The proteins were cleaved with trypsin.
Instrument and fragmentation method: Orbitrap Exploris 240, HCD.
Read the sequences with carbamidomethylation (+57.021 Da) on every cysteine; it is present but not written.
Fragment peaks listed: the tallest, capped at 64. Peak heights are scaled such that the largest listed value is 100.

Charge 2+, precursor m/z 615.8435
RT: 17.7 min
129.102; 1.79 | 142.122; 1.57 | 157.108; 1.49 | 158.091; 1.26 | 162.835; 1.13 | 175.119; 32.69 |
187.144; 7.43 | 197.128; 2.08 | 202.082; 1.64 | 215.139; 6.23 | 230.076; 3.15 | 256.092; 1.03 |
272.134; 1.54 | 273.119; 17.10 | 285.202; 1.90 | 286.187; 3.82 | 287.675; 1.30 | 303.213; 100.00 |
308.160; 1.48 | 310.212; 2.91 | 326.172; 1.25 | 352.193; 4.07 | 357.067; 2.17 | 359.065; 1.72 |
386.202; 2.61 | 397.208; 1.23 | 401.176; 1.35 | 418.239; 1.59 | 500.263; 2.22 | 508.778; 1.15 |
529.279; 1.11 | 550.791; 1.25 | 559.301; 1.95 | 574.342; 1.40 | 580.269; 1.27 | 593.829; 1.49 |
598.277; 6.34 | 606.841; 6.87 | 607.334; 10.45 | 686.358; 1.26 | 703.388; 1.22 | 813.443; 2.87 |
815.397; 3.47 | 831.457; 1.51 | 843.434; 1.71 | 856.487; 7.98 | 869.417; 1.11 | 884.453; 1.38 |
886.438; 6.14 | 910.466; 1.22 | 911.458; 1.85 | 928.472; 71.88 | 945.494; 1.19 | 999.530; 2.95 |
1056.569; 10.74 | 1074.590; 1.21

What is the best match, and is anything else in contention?
LTIAEERDKR, 99%

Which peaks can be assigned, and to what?
175.119 is y1, 303.213 is y2, 418.239 is y3, 574.342 is y4, 703.388 is y5, 352.193 is y5++, 508.778 is y8++, 559.301 is y9++, 215.139 is b2, 813.443 is b7, 928.472 is b8, 1056.569 is b9, 157.108 is y1-H2O, 158.091 is y1-NH3, 285.202 is y2-H2O, 286.187 is y2-NH3, 686.358 is y5-NH3, 815.397 is y6-NH3, 886.438 is y7-NH3, 999.530 is y8-NH3, 500.263 is y8-NH3++, 550.791 is y9-NH3++, 197.128 is b2-H2O, 310.212 is b3-H2O, 910.466 is b8-H2O, 911.458 is b8-NH3, 187.144 is a2, 606.841 is precursor-H2O++, 607.334 is precursor-NH3++, 272.134 is internal-RD, 401.176 is internal-ERD

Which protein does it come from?
Small ribosomal subunit protein eS4, X isoform (RPS4X, P62701), residues 246 to 255; number of other genes with the same peptide: 1.

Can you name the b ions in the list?
b2, b7, b8 and b9.

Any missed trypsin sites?
Missed sites: 2, after R7 and K9.